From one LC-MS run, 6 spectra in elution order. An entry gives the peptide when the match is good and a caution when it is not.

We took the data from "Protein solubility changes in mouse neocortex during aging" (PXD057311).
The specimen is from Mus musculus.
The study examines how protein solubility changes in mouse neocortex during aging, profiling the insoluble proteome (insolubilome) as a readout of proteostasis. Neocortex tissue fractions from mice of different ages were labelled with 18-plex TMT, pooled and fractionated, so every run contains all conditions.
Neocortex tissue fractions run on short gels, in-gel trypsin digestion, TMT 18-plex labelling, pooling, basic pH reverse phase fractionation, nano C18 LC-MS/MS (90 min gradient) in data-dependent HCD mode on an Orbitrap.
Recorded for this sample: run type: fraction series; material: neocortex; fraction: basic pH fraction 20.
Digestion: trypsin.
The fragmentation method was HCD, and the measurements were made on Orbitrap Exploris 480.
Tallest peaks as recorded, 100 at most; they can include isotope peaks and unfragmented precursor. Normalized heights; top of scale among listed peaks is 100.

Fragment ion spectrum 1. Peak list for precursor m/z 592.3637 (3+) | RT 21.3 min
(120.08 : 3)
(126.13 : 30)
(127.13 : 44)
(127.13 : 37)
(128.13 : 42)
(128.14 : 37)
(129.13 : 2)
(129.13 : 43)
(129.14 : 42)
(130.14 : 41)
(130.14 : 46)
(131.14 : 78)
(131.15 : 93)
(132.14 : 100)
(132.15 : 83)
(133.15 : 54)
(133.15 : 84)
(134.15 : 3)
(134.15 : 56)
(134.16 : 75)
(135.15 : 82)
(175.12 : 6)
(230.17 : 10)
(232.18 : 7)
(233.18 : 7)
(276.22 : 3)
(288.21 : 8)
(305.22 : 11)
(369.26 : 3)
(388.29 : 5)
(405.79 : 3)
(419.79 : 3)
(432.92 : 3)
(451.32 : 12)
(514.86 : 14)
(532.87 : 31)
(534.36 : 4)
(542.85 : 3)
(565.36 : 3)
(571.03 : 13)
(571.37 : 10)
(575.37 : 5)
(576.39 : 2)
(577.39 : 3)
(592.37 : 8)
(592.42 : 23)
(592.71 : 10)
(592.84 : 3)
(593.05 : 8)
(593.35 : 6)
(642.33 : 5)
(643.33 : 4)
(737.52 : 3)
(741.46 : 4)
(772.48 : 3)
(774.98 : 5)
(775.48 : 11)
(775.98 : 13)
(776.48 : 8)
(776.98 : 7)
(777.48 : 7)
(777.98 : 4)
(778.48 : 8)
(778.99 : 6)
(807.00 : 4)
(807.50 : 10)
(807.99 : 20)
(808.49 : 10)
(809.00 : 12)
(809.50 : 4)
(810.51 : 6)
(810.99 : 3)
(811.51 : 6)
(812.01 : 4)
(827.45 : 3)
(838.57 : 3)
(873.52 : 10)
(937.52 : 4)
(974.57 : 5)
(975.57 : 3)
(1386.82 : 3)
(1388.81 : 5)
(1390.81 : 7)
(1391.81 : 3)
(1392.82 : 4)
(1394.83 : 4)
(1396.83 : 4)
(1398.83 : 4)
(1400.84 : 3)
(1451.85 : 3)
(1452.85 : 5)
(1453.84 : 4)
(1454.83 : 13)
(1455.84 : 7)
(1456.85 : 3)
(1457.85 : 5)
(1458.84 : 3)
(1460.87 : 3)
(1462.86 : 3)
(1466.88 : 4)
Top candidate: (+304.21)-K(+304.21)TPNQM(+15.99)K(+304.21) [very low]
Ions assigned: 126.13: tag reporter, 127.13: tag reporter, 127.13: tag reporter, 128.13: tag reporter, 128.14: tag reporter, 129.13: tag reporter, 129.13: tag reporter, 129.14: tag reporter, 130.14: tag reporter, 130.14: tag reporter, 131.14: tag reporter, 131.15: tag reporter, 132.14: tag reporter, 132.15: tag reporter, 133.15: tag reporter, 133.15: tag reporter, 134.15: tag reporter, 134.15: tag reporter, 134.16: tag reporter, 135.15: tag reporter, 305.22: whole tag, 369.26: b1++, 419.79: b2++, 451.32: y1+, 534.36: y2-CH4SO+, 571.03: precursor-CH4SO+++, 571.37: precursor-CH4SO+++ isotope, 737.52: b1+, 838.57: b2+, 873.52: y5-CH4SO+, 937.52: y5+, 974.57: y6-CH4SO+, 975.57: y6-CH4SO+ isotope

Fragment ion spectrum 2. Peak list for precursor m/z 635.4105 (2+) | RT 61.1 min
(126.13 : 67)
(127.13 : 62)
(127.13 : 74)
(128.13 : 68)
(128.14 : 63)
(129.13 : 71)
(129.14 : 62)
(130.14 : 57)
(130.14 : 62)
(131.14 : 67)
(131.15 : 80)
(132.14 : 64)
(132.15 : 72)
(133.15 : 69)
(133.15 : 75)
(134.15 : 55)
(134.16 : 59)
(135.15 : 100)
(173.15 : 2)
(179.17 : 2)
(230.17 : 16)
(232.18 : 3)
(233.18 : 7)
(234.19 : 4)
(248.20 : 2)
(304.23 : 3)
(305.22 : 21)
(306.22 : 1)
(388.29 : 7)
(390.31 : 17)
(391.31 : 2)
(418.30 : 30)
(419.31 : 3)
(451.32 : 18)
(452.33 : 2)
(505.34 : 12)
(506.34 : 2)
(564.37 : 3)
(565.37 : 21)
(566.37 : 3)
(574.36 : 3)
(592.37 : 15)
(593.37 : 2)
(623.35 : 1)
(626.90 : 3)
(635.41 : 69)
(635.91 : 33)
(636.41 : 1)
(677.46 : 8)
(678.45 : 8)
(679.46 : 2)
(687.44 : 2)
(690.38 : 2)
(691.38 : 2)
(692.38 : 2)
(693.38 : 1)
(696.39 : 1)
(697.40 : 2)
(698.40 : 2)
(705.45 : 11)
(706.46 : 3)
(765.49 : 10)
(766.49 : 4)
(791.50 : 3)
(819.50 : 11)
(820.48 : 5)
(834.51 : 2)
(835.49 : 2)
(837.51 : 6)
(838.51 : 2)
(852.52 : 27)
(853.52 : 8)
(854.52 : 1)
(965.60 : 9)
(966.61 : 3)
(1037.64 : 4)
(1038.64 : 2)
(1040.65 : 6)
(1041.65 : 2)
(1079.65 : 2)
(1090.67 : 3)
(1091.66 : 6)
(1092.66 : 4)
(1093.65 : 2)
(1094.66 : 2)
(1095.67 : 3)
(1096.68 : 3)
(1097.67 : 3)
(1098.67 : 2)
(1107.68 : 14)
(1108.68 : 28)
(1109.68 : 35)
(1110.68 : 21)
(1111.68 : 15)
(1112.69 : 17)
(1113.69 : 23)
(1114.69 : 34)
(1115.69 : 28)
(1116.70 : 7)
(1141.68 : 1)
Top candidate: unknown

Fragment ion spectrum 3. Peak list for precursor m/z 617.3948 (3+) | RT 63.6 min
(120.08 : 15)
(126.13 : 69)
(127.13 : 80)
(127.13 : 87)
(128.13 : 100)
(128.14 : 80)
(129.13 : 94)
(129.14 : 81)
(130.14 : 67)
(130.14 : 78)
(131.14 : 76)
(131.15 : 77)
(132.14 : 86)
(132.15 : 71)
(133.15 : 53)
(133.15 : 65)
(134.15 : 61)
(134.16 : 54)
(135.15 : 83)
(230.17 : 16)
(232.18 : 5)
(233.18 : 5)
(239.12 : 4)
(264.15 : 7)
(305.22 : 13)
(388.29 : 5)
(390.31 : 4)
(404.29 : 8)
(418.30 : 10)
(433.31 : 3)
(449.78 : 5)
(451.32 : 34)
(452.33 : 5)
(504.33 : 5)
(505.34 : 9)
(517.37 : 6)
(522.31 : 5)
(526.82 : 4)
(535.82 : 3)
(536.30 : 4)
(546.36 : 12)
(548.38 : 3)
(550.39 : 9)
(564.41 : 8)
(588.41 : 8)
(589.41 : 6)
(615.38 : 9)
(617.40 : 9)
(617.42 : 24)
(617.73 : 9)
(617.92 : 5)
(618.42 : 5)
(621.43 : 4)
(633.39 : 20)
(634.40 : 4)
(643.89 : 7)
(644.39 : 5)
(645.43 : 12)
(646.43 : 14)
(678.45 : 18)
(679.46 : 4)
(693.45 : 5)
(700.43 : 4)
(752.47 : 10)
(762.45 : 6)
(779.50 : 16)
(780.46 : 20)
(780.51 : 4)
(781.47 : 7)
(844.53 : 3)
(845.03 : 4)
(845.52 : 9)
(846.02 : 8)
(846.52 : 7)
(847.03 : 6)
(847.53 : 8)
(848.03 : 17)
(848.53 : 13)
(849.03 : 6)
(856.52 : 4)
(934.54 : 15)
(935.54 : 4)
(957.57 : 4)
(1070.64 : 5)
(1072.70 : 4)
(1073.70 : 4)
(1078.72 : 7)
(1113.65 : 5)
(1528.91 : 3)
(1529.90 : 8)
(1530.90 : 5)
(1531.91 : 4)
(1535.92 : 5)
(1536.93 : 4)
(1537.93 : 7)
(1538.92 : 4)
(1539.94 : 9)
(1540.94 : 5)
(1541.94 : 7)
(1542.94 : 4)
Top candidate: (+304.21)-K(+304.21)GVTYEIK(+304.21) [fairly high]
Ions assigned: 126.13: tag reporter, 127.13: tag reporter, 127.13: tag reporter, 128.13: tag reporter, 128.14: tag reporter, 129.13: tag reporter, 129.14: tag reporter, 130.14: tag reporter, 130.14: tag reporter, 131.14: tag reporter, 131.15: tag reporter, 132.14: tag reporter, 132.15: tag reporter, 133.15: tag reporter, 133.15: tag reporter, 134.15: tag reporter, 134.16: tag reporter, 135.15: tag reporter, 305.22: whole tag, 433.31: y1-H2O+, 451.32: y1+, 452.33: y1+ isotope, 564.41: y2+, 617.40: precursor+++, 617.73: precursor+++ isotope, 643.89: b6++, 644.39: b6++ isotope, 693.45: y3+, 700.43: b7++, 856.52: y4+, 957.57: y5+, 1113.65: y7+
Probable second peptide in the scan: (+304.21)-LQSFPGHTGAVK(+304.21) [z=3] - 546.36: b2+, 550.39: y2+, 621.43: y3+, 633.39: b3+, 678.45: y4+, 779.50: y5+, 780.46: b4+, 934.54: b6+, 1070.64: y8+

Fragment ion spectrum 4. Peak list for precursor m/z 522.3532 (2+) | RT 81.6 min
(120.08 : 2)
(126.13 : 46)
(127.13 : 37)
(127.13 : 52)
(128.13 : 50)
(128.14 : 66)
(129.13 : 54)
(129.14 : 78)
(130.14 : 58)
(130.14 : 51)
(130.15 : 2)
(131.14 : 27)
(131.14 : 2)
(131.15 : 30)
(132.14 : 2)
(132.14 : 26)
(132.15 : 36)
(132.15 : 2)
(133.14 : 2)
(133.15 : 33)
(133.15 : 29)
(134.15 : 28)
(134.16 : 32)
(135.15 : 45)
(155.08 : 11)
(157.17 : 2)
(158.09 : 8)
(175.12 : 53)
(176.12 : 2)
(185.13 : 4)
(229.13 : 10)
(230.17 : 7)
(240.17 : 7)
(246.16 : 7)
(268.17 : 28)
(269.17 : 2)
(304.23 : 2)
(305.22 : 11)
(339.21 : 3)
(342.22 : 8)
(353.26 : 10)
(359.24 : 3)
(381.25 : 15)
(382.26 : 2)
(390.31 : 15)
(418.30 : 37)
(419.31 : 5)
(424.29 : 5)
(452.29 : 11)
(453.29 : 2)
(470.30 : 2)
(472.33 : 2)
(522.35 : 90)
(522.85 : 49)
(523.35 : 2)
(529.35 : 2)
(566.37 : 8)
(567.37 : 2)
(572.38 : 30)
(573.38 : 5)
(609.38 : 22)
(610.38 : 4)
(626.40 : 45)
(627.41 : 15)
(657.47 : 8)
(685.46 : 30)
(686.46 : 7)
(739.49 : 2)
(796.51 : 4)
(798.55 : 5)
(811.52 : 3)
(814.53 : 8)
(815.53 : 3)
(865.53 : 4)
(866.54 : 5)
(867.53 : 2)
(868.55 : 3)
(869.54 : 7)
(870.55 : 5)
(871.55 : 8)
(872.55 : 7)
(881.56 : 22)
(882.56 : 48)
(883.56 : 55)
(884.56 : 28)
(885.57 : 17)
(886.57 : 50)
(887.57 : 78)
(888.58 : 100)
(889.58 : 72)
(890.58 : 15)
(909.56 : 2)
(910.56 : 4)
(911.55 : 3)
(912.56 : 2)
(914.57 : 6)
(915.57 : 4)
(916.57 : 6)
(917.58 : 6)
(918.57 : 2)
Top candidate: (+304.21)-LPGIIAR [low]; else (+304.21)-LPGILAR [low]
These differ only by I and L, which have the same mass.
Ions assigned, assuming the first: 126.13: tag reporter, 127.13: tag reporter, 127.13: tag reporter, 128.13: tag reporter, 128.14: tag reporter, 129.13: tag reporter, 129.14: tag reporter, 130.14: tag reporter, 130.14: tag reporter, 130.15: tag reporter, 131.14: tag reporter, 131.14: tag reporter, 131.15: tag reporter, 132.14: tag reporter, 132.14: tag reporter, 132.15: tag reporter, 132.15: tag reporter, 133.14: tag reporter, 133.15: tag reporter, 133.15: tag reporter, 134.15: tag reporter, 134.16: tag reporter, 135.15: tag reporter, 158.09: y1-NH3+, 175.12: y1+, 176.12: y1+ isotope, 229.13: y2-NH3+, 246.16: y2+, 268.17: int. PGI, 269.17: int. PGI isotope, 305.22: whole tag, 342.22: y3-NH3+, 359.24: y3+, 381.25: int. PGII, 382.26: int. PGII isotope, 390.31: a1+, 418.30: b1+, 419.31: b1+ isotope, 452.29: int. PGIIA, 453.29: int. PGIIA isotope, 472.33: y4+, 522.35: precursor++, 522.85: precursor++ isotope, 523.35: precursor++ 2nd isotope, 529.35: y5+, 572.38: b3+, 573.38: b3+ isotope, 609.38: y6-NH3+, 610.38: y6-NH3+ isotope, 626.40: y6+, 627.41: y6+ isotope, 657.47: a4+, 685.46: b4+, 686.46: b4+ isotope, 798.55: b5+

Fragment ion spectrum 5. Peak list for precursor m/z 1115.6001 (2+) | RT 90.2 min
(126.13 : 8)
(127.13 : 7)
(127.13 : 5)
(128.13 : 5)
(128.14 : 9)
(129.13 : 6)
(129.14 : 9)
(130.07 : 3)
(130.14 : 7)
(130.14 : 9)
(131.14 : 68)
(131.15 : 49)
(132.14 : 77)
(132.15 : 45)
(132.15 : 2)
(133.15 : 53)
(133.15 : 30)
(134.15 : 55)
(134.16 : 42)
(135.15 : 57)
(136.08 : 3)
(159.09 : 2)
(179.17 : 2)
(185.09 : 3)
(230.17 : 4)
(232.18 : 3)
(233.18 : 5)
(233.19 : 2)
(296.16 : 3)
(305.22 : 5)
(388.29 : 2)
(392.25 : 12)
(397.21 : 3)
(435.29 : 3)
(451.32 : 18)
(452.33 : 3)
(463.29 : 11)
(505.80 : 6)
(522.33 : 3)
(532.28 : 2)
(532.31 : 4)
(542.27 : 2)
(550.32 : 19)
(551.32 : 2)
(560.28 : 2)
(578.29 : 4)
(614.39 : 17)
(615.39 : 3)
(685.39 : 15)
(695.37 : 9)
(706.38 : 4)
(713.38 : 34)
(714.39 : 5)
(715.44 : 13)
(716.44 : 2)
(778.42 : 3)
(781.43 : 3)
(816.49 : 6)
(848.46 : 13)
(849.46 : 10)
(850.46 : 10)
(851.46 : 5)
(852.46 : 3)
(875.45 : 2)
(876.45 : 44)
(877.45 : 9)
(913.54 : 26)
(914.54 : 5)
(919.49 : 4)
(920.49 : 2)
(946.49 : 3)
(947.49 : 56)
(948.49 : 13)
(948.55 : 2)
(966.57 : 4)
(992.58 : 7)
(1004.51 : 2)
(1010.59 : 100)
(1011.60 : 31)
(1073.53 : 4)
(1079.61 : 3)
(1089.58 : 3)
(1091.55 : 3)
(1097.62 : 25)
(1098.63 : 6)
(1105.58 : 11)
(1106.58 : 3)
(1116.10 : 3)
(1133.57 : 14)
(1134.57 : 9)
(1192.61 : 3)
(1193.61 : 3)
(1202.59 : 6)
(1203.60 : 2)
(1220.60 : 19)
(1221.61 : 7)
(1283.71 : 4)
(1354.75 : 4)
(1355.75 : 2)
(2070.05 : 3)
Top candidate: (+304.21)-SASYYAWSPPTTYK(+304.21) [high]
Ions assigned: 126.13: tag reporter, 127.13: tag reporter, 127.13: tag reporter, 128.13: tag reporter, 128.14: tag reporter, 129.13: tag reporter, 129.14: tag reporter, 130.14: tag reporter, 130.14: tag reporter, 131.14: tag reporter, 131.15: tag reporter, 132.14: tag reporter, 132.15: tag reporter, 132.15: tag reporter, 133.15: tag reporter, 133.15: tag reporter, 134.15: tag reporter, 134.16: tag reporter, 135.15: tag reporter, 136.08: Imm-Y, 159.09: Imm-W, 185.09: int. SP, 296.16: int. PPT, 305.22: whole tag, 392.25: b1+, 397.21: int. PPTT, 435.29: a2+, 451.32: y1+, 452.33: y1+ isotope, 463.29: b2+, 522.33: a3+, 532.31: b3-H2O+, 550.32: b3+, 551.32: b3+ isotope, 560.28: int. PPTTY, 614.39: y2+, 615.39: y2+ isotope, 685.39: a4+, 695.37: b4-H2O+, 713.38: b4+, 714.39: b4+ isotope, 715.44: y3+, 716.44: y3+ isotope, 816.49: y4+, 848.46: a5+, 849.46: a5+ isotope, 850.46: a5+ 2nd isotope, 851.46: a5+ 3rd isotope, 875.45: y12-H2O++, 876.45: b5+, 877.45: b5+ isotope, 913.54: y5+, 914.54: y5+ isotope, 919.49: a6+, 920.49: a6+ isotope, 947.49: b6+, 948.49: b6+ isotope, 992.58: y6-H2O+, 1010.59: y6+, 1011.60: y6+ isotope, 1079.61: y7-H2O+, 1097.62: y7+, 1098.63: y7+ isotope, 1105.58: a7+, 1106.58: a7+ isotope, 1133.57: b7+, 1134.57: b7+ isotope, 1192.61: a8+, 1193.61: a8+ isotope, 1202.59: b8-H2O+, 1203.60: b8-H2O+ isotope, 1220.60: b8+, 1221.61: b8+ isotope, 1283.71: y8+, 1354.75: y9+, 1355.75: y9+ isotope

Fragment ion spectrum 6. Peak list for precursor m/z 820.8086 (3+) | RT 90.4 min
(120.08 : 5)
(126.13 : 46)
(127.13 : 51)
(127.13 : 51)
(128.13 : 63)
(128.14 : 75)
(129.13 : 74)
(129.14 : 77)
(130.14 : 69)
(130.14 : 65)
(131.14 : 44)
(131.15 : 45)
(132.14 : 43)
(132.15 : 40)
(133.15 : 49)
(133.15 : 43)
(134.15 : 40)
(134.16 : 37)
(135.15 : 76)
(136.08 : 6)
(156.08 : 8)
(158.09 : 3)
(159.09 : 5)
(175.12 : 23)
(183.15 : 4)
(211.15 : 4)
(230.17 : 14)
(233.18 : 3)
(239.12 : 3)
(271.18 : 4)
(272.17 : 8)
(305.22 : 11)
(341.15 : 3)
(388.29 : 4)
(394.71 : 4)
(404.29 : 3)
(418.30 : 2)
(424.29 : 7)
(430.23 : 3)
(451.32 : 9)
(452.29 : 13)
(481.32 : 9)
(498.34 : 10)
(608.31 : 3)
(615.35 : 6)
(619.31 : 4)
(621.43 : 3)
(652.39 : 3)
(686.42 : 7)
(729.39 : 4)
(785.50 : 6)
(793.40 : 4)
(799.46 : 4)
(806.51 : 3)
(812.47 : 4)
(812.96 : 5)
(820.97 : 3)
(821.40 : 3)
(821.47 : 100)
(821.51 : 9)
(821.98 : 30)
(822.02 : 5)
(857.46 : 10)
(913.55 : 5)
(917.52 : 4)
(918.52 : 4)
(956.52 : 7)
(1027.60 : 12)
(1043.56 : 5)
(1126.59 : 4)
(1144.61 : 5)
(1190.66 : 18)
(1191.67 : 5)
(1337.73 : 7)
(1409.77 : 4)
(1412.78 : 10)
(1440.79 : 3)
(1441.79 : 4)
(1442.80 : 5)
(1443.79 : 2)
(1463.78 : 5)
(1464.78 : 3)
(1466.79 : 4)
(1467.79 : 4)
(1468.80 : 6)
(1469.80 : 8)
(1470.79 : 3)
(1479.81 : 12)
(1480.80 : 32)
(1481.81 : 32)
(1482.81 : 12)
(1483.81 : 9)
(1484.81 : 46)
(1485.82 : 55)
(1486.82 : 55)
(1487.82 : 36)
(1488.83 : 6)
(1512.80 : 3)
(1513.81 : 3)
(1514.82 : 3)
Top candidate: (+304.21)-MTHNALENINVIGQGLK(+304.21) [medium]
Ions assigned: 126.13: tag reporter, 127.13: tag reporter, 127.13: tag reporter, 128.13: tag reporter, 128.14: tag reporter, 129.13: tag reporter, 129.14: tag reporter, 130.14: tag reporter, 130.14: tag reporter, 131.14: tag reporter, 131.15: tag reporter, 132.14: tag reporter, 132.15: tag reporter, 133.15: tag reporter, 133.15: tag reporter, 134.15: tag reporter, 134.16: tag reporter, 135.15: tag reporter, 305.22: whole tag, 394.71: b4++, 430.23: b5++, 451.32: y1+, 608.31: b8++, 621.43: y3+, 806.51: y5+